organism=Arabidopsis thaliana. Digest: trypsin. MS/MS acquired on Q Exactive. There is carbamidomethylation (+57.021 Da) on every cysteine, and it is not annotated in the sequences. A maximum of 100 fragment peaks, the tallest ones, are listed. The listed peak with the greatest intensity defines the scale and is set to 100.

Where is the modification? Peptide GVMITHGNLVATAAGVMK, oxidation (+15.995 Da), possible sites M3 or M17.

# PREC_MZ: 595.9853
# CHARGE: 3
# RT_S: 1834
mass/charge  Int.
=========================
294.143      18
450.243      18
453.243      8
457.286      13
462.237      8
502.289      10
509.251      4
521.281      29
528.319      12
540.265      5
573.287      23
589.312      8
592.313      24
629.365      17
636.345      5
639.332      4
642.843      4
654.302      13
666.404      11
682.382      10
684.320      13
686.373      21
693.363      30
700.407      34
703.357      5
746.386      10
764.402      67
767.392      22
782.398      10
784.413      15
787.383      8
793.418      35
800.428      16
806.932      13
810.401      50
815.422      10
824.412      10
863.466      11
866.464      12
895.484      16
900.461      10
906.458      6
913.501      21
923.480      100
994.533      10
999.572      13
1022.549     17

It is M17, and not M3, that fits y8 at 764.402, b8 at 810.401 and b9 at 923.480. The modification sits at M17, so the peptide is GVMITHGNLVATAAGVM(ox)K.

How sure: very high, 99%
Annotation:
| m/z | ion |
|---|---|
| 450.24 | y4 |
| 453.24 | b9-H2O++ |
| 462.24 | b9++ |
| 521.28 | y5 |
| 528.32 | y6-CH4SO |
| 589.31 | b12-NH3++ |
| 592.31 | y6 |
| 629.37 | y7-CH4SO |
| 639.33 | b6 |
| 642.84 | y13++ |
| 693.36 | y7 |
| 746.39 | y8-H2O |
| 764.40 | y8 |
| 782.40 | a8 |
| 810.40 | b8 |
| 815.42 | y16++ |
| 863.47 | y9 |
| 895.48 | a9 |
| 906.46 | b9-NH3 |
| 923.48 | b9 |
| 1022.55 | b10 |